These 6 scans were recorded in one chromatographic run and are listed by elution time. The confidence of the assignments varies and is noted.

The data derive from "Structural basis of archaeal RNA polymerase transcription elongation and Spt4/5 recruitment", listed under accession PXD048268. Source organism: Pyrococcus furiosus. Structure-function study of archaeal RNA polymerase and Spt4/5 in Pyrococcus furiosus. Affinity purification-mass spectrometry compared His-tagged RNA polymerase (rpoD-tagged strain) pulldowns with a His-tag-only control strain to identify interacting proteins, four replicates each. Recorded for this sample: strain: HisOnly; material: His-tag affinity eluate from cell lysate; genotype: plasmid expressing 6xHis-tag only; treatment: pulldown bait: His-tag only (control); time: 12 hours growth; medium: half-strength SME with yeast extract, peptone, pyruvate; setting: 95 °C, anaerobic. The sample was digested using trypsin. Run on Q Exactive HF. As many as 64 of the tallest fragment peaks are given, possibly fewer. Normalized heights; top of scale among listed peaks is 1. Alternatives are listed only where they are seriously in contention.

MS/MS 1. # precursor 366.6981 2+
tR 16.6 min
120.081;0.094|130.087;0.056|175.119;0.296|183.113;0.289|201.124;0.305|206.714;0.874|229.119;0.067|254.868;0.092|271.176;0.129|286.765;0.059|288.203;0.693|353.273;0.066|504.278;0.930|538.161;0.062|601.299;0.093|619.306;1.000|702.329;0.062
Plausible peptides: not identified

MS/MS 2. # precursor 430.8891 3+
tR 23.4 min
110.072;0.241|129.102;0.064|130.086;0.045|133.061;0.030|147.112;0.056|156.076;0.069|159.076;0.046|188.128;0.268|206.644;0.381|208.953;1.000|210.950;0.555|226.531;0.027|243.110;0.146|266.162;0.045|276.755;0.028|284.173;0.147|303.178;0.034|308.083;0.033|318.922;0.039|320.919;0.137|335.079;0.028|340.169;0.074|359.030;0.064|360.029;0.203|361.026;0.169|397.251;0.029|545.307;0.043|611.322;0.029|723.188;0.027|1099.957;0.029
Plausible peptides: not identified

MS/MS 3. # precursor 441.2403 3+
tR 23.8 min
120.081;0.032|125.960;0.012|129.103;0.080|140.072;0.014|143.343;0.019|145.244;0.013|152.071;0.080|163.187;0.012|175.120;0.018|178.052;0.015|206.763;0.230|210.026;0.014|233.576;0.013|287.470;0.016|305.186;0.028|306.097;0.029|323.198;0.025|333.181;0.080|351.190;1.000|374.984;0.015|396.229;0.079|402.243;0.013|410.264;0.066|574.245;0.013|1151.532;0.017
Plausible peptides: unassigned

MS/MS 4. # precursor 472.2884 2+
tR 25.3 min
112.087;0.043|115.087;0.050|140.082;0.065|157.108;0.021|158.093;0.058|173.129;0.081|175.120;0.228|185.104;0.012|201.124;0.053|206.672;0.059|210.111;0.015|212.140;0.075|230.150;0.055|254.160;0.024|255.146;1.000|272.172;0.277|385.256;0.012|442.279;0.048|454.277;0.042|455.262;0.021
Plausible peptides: not identified

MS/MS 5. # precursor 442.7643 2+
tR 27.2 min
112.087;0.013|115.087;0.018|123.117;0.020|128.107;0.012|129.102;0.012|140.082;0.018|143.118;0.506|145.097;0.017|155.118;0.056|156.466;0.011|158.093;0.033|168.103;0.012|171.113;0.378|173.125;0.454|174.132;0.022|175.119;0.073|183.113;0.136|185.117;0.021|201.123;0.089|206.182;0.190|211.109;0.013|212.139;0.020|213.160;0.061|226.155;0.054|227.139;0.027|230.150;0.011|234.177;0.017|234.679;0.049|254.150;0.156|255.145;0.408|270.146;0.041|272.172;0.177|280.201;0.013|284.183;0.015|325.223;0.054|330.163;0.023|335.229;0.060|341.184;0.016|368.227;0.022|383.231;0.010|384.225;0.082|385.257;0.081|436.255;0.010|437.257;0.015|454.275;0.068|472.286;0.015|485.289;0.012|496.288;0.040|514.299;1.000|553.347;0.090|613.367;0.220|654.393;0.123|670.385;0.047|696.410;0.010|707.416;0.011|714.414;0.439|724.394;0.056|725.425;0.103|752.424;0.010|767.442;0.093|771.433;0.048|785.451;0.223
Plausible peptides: no reliable match

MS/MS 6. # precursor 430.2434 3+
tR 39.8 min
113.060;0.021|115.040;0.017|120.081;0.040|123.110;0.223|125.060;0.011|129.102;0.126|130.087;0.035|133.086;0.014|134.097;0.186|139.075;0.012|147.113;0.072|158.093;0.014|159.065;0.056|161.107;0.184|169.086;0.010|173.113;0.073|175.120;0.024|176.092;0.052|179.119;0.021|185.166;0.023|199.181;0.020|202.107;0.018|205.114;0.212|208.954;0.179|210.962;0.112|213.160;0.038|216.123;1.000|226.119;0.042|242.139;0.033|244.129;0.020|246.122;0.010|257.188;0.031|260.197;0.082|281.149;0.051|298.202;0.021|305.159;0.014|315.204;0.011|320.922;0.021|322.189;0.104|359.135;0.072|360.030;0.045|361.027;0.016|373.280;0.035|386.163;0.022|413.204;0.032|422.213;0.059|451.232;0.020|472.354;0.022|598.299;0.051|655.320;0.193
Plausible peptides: not identified